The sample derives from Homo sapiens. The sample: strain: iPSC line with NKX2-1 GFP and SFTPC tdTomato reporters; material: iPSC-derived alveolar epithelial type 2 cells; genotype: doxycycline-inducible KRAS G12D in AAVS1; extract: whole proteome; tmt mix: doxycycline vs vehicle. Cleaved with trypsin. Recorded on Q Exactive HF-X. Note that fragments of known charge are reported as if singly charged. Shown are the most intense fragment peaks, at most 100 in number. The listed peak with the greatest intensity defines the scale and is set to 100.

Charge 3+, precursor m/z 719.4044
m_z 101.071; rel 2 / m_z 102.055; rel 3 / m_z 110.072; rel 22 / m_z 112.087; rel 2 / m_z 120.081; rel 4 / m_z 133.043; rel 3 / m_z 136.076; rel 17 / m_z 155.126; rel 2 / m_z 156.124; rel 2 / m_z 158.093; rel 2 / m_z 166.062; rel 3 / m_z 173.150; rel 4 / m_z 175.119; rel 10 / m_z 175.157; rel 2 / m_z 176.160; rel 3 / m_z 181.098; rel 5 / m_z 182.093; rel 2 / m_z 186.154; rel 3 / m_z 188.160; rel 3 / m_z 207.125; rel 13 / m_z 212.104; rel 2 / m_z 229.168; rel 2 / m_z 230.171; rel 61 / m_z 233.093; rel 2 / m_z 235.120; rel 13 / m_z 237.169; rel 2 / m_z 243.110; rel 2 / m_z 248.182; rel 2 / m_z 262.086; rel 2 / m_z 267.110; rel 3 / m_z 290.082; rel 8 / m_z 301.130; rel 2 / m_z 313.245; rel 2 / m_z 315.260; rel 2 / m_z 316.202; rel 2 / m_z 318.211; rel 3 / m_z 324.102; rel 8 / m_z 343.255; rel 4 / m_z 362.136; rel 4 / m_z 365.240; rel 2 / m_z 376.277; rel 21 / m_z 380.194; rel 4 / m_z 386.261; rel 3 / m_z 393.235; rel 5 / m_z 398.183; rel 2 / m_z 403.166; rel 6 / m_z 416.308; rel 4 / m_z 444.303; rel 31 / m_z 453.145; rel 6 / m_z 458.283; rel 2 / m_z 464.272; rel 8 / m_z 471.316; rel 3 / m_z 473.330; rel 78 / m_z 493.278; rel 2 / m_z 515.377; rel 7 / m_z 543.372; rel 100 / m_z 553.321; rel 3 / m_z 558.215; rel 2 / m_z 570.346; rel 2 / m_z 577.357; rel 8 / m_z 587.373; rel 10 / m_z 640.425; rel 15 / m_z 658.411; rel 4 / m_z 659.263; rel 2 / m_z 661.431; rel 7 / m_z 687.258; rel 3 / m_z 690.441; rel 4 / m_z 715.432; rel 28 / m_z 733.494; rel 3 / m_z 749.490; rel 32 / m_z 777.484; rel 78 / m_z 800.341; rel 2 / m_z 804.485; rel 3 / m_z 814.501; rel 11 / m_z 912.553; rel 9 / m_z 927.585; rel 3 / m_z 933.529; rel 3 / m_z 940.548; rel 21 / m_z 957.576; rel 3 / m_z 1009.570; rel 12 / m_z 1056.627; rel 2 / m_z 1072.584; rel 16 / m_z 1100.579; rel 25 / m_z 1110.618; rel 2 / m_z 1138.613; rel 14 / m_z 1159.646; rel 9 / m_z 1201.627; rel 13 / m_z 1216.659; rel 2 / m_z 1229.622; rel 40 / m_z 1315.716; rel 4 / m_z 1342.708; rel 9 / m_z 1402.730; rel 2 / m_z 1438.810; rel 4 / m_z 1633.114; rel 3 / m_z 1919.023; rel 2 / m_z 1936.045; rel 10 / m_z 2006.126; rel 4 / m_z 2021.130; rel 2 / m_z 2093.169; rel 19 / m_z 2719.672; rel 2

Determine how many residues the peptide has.
15 residues.

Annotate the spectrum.
y1: 376.277
y2: 473.330
y2^2: 237.169
y3: 587.373
y4: 658.411
y5: 715.432
y6: 814.501
y7: 927.585
y8: 1056.627
y9: 1216.659
b2: 444.303
b3: 543.372
b4: 640.425
b5: 777.484
b6: 940.548
b7: 1100.579
b8: 1229.622
b9: 1342.708
y3-NH3: 570.346
a2: 416.308
a3: 515.377
a5: 749.490
a6: 912.553
a7: 1072.584
a8: 1201.627
internal-PH-CO: 207.125
internal-NP: 212.104
internal-PH: 235.120
internal-GAN: 243.110
internal-C[+57.0215]E-CO: 262.086
internal-C[+57.0215]E: 290.082
internal-HY: 301.130
internal-YC[+57.0215]: 324.102
internal-PHY: 398.183
internal-C[+57.0215]EL: 403.166
internal-YC[+57.0215]E: 453.145
internal-PHYC[+57.0215]: 558.215
internal-PHYC[+57.0215]E: 687.258
internal-PHYC[+57.0215]EL: 800.341
immonium E: 102.055
immonium H: 110.072
immonium C(cam): 133.043
immonium Y: 136.076
tag ion: 230.171

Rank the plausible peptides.
[+229.1629]-TLVPHYC[+57.0215]ELVGANPK[+229.1629]
Confidence: 95%

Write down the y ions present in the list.
y1, y2, y3, y4, y5, y6, y7, y8 and y9.

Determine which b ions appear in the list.
b2, b3, b4, b5, b6, b7, b8 and b9.